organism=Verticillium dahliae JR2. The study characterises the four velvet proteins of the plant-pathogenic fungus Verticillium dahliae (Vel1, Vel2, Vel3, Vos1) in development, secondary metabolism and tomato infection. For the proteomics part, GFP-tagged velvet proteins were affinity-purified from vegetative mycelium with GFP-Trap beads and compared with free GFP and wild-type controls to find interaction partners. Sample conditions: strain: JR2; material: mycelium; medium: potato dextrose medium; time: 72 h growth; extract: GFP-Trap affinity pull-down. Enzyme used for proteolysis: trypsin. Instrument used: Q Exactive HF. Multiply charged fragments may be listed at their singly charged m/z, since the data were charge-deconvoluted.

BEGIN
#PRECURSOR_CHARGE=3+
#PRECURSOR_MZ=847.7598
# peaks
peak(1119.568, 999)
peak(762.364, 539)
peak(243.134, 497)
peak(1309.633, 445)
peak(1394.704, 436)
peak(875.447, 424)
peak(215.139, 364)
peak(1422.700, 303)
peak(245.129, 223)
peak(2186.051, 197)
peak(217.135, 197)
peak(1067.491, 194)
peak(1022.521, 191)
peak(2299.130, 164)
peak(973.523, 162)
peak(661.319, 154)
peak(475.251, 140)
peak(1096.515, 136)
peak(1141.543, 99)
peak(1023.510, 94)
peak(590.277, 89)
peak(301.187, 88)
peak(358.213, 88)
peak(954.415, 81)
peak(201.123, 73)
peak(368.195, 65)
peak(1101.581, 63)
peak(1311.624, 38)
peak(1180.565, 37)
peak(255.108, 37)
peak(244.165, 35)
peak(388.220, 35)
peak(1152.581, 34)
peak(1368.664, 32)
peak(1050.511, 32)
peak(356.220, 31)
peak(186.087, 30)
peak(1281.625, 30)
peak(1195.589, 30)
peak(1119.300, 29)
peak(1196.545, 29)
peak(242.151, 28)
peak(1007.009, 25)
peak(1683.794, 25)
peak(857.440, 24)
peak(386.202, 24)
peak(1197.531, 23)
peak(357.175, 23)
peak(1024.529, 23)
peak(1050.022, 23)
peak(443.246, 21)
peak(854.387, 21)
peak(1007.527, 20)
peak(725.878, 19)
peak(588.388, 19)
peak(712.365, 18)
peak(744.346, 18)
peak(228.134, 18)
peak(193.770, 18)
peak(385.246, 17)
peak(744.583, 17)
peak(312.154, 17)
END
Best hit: IELSSSLQTDVNLPFITADSSGPK plus a sodium ion in place of a proton (+21.982 Da), site not determined
Probability correct: 90%
Runners-up: none
Protein: Iron-sulfur cluster biogenesis chaperone, mitochondrial (BJF96_g2420, A0A2J8CSB9); Position in protein: 308-331; Protein's organism: Verticillium dahliae
Peak identities: 201.123 is internal LS, 215.139 is a2, 217.135 is internal PF-CO, 228.134 is internal NL, 242.151 is internal LQ, 243.134 is b2, 244.165 is y2, 245.129 is internal PF, 301.187 is y3, 356.220 is b3, 358.213 is internal LPF, 388.220 is y4, 443.246 is b4, 475.251 is y5, 590.277 is y6, 661.319 is y7, 744.346 is y8-H2O, 762.364 is y8, 857.440 is y9-H2O, 875.447 is y9, 1022.521 is y10, 1050.022 is y20 2+, 1096.515 is b10, 1119.568 is y11, 1141.543 is y22-NH3 2+, 1195.589 is b11, 1281.625 is a12, 1309.633 is b12, 1422.700 is b13, 1683.794 is y16, 2186.051 is y21, 2299.130 is y22